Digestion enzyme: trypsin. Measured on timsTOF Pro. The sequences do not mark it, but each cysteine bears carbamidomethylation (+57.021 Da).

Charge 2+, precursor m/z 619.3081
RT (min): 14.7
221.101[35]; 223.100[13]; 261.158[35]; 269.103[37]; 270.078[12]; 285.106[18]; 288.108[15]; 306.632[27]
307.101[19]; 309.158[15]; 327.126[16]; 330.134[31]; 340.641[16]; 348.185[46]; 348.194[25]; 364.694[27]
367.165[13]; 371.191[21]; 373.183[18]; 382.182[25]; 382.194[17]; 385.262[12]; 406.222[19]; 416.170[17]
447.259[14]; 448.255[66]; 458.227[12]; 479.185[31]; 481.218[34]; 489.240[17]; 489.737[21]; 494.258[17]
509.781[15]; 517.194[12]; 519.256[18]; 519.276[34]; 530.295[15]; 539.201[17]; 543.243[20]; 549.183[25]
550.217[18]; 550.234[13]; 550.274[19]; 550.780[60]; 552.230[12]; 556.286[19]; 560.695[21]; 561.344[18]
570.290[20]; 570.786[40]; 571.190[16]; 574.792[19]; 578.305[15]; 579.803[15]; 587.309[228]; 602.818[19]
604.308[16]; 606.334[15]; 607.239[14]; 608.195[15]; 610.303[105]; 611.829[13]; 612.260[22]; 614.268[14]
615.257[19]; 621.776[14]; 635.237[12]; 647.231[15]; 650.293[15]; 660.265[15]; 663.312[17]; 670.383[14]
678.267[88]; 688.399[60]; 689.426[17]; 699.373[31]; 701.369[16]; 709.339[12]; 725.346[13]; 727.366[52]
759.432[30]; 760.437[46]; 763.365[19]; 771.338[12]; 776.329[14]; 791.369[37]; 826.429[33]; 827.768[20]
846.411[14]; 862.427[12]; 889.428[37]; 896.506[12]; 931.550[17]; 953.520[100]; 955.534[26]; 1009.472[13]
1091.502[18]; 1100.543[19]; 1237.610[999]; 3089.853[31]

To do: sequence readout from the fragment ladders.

The precursor at m/z 619.3081 with charge 2+ has a neutral mass of 1236.602 Da.

Series: y; read from: C-terminus; start: water plus a proton (19.018):
y 261.158: +242.140 = a gap, perhaps E + L/I, or K + N
y 348.185: +87.027 = S
y 447.259: +99.074 = V
y 688.399: +241.140 = a gap, perhaps L/I + Q
y 759.432: +71.033 = A
y 896.506: +137.074 = H
y 953.520: +57.014 = G
y 1100.543: +147.023 = M(+15.99)
Step from the last y ion to MH+: 137.07 = H

Series: b; read from: N-terminus; start: a proton (1.007):
b2 285.106: +284.099 = a gap, perhaps H + M(+15.99)
b4 479.185: +194.079 = a gap, perhaps G + H
b5 550.217: +71.032 = A
b6 607.239: +57.022 = G
b7 678.267: +71.028 = A
b8 791.369: +113.102 = L/I
b 1091.502: +300.133 = a gap, perhaps H + Y, or N + W
From the final b ion to the whole peptide (MH+ minus water): 128.10 = K

b 1091.502 plus y 261.158 differs from the neutral mass plus two protons by 114.04 = maybe N, or G + G

These singly charged ions give only part of the sequence: HM(+15.99)GHAGALVS[114.04]K. Each L may be isoleucine.

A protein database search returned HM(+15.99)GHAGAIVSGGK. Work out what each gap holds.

- GG: calculated 114.043, observed 114.04
Its calculated mass is 1236.603 Da, and the precursor gives 1236.602.

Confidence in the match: high
Annotation:
261.158 → y3+ +GGK
348.185 → y4+ +S
447.259 → y5+ +V
688.399 → y8+ +GAI
759.432 → y9+ +A
896.506 → y10+ +H
953.520 → y11+ +G
1100.543 → y12+ +M(+15.99)
550.780 → y12++
285.106 → b2+ +HM(+15.99)
479.185 → b4+ +GH
550.217 → b5+ +A
607.239 → b6+ +G
678.267 → b7+ +A
791.369 → b8+ +I
489.240 → b10++ +VS
1091.502 → b12+ +GG
670.383 → y8-H2O+
543.243 → b6-CH4SO+
660.265 → b7-H2O+
727.366 → b8-CH4SO+
826.429 → b9-CH4SO+
763.365 → a8+
587.309 → p-CH4SO++
610.303 → p-H2O++
1237.610 → p+
489.737 → b10++ 13C